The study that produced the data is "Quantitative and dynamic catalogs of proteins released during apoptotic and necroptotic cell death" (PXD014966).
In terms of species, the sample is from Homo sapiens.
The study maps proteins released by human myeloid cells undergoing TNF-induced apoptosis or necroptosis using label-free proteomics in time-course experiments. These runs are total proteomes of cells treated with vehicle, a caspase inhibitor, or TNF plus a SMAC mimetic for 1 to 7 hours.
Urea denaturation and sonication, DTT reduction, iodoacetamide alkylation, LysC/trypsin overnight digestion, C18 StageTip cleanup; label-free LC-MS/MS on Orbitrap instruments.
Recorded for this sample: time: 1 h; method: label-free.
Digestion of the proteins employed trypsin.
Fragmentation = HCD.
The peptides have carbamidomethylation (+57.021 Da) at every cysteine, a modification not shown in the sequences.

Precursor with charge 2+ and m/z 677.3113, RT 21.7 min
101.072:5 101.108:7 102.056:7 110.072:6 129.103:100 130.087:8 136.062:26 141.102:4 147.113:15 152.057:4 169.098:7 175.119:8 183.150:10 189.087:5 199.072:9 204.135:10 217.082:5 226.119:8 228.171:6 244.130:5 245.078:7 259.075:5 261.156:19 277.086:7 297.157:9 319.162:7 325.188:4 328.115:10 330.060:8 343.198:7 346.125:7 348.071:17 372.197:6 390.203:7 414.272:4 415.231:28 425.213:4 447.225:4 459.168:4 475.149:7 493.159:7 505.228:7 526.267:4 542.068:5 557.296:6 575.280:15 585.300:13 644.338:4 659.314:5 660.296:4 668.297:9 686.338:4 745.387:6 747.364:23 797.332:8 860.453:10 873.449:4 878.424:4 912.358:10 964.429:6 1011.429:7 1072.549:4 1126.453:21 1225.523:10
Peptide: KVDVDEYDENK - 99%
Modified residues: none
Molecular formula: C57H88N14O24
Calculated mass: 1352.6096 Da
Share of listed intensity explained: 44%
Backbone bonds with an ion: 10 of 10
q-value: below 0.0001
From protein: Actin-related protein 2/3 complex subunit 5 (ARPC5, O15511)
Location: 13-23
Observed mass: 1352.608 Da
Peak assignments: [(101.108, "a1"), (102.056, "E immonium"), (129.103, "y1-H2O"), (130.087, "y1-NH3"), (147.113, "y1"), (228.171, "b2"), (244.130, "y2-NH3"), (261.156, "y2"), (325.188, "b3-H2O"), (343.198, "b3"), (390.203, "y3"), (505.228, "y4"), (557.296, "b5"), (668.297, "y5"), (686.338, "b6"), (797.332, "y6"), (912.358, "y7"), (964.429, "b8"), (1011.429, "y8"), (1126.453, "y9"), (1225.523, "y10")]